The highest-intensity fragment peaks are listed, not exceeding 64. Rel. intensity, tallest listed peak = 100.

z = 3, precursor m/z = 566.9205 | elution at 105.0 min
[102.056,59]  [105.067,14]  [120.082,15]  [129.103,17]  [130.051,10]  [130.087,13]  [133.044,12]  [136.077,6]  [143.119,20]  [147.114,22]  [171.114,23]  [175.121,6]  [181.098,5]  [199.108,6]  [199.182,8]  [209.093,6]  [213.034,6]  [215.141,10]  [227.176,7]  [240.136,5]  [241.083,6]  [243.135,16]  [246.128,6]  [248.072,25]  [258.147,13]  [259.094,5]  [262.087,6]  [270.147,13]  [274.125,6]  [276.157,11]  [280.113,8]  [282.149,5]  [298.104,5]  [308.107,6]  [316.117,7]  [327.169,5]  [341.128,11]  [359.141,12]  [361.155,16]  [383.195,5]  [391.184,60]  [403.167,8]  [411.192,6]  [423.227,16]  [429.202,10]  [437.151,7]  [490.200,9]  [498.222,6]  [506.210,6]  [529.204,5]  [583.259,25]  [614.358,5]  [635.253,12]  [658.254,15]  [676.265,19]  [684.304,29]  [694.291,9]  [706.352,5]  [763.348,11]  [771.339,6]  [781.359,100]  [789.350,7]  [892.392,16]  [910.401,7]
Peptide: SC(cam)LEEGLEPTC(cam)FEK
Confidence: confident, 99%
Mods: carbamidomethylation on C2 and carbamidomethylation on C11 | Precursor error: +7.1 ppm | Protein's organism: Homo sapiens | Neutral mass: 1697.740 Da
What each peak is:
[102.056,59] [Imm-E]  [105.067,14] [unknown]  [120.082,15] [Imm-F]  [129.103,17] [y(1)-H2O]  [130.051,10] [unknown]  [130.087,13] [y(1)-NH3]  [133.044,12] [Imm-C(cam)]  [136.077,6] [unknown]  [143.119,20] [internal-GL-CO]  [147.114,22] [y(1)]  [171.114,23] [internal-GL]  [175.121,6] [unknown]  [181.098,5] [internal-PT-H2O]  [199.108,6] [internal-PT]  [199.182,8] [unknown]  [209.093,6] [unknown]  [213.034,6] [unknown]  [215.141,10] [internal-LE-CO]  [227.176,7] [unknown]  [240.136,5] [unknown]  [241.083,6] [internal-EE-H2O]  [243.135,16] [internal-LE]  [246.128,6] [internal-C(cam)L-CO]  [248.072,25] [b(2)]  [258.147,13] [y(2)-H2O]  [259.094,5] [internal-EE]  [262.087,6] [internal-TC(cam)]  [270.147,13] [unknown]  [274.125,6] [internal-C(cam)L]  [276.157,11] [y(2)]  [280.113,8] [internal-C(cam)F-CO]  [282.149,5] [unknown]  [298.104,5] [internal-EEG-H2O]  [308.107,6] [internal-C(cam)F]  [316.117,7] [internal-EEG]  [327.169,5] [unknown]  [341.128,11] [internal-PTC(cam)-H2O]  [359.141,12] [internal-PTC(cam)]  [361.155,16] [b(3)]  [383.195,5] [unknown]  [391.184,60] [y(6)^2+]  [403.167,8] [internal-C(cam)LE]  [411.192,6] [unknown]  [423.227,16] [y(3)]  [429.202,10] [internal-LEEG]  [437.151,7] [internal-C(cam)FE]  [490.200,9] [b(4)]  [498.222,6] [unknown]  [506.210,6] [internal-PTC(cam)F]  [529.204,5] [unknown]  [583.259,25] [y(4)]  [614.358,5] [unknown]  [635.253,12] [internal-PTC(cam)FE]  [658.254,15] [b(6)-H2O]  [676.265,19] [b(6)]  [684.304,29] [y(5)]  [694.291,9] [unknown]  [706.352,5] [unknown]  [763.348,11] [y(6)-H2O]  [771.339,6] [b(7)-H2O]  [781.359,100] [y(6)]  [789.350,7] [b(7)]  [892.392,16] [y(7)-H2O]  [910.401,7] [y(7)]

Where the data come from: The origin of the sample is Homo sapiens. Sample details: method: Q Exactive, LC-MS/MS. The protein sample was treated with trypsin for digestion. Precursor fragmentation: HCD.